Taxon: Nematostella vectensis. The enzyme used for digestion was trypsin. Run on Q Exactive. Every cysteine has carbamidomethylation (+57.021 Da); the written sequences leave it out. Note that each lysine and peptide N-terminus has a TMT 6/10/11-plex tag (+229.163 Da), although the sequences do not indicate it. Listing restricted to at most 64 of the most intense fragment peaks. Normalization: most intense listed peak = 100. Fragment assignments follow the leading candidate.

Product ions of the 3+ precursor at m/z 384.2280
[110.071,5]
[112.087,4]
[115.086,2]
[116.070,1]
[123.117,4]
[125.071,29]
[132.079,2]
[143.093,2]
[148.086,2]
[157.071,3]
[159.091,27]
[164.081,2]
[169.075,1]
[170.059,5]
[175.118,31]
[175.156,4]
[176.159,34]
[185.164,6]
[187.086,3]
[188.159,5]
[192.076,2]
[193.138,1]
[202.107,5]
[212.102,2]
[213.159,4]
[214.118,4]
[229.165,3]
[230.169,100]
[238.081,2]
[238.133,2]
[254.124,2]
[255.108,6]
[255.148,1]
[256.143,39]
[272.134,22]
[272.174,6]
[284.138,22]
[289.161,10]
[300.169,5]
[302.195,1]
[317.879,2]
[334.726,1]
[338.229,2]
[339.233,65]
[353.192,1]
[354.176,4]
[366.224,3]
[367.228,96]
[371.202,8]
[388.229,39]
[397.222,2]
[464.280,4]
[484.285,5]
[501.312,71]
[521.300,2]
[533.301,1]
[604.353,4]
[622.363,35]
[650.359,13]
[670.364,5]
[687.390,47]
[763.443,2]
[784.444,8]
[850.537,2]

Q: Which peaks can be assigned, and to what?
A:
- 175.118: y1
- 289.161: y2
- 388.229: y3
- 501.312: y4
- 687.390: y5
- 784.444: y6
- 367.228: b1
- 464.280: b2
- 650.359: b3
- 763.443: b4
- 272.134: y2-17
- 371.202: y3-17
- 484.285: y4-17
- 670.364: y5-17
- 339.233: a1
- 622.363: a3
- 185.164: int(IV-28)
- 213.159: int(IV)
- 214.118: int(VN)
- 256.143: int(PW-28)
- 272.174: int(WI-28)
- 284.138: int(PW)
- 300.169: int(WI)
- 397.222: int(PWI)
- 110.071: imm(H)
- 112.087: imm(R-17)
- 159.091: imm(W)
- 230.169: tag ion

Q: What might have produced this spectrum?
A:
1. HPWIVNR (very high, 99%)

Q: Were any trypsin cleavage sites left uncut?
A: Missed cleavages: none.